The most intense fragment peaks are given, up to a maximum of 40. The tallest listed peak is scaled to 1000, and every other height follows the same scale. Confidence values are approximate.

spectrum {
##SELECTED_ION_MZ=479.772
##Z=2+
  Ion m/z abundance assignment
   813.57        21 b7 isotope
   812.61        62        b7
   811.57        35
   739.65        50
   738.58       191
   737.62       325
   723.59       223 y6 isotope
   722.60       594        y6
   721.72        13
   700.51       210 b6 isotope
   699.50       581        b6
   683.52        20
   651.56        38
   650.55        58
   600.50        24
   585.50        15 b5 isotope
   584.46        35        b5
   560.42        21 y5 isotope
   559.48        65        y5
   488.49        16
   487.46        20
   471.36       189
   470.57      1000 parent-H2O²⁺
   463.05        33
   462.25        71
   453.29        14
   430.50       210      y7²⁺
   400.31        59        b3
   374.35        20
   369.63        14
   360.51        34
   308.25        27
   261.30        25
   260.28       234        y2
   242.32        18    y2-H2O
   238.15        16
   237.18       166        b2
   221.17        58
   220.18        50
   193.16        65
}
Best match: VHYALDLK
Confidence in the match: 0.99
PTMs: none
Chemical formula: C45H71N11O12
Backbone bonds with an ion: 6 of 7
Neutral mass: 957.529 Da

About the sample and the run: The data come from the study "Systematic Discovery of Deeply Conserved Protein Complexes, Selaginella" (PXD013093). Biological source: Selaginella moellendorffii. Proteolytic enzyme: trypsin. The instrument used was Orbitrap Fusion Lumos. Expect fragment mass errors of up to 0.5 m/z.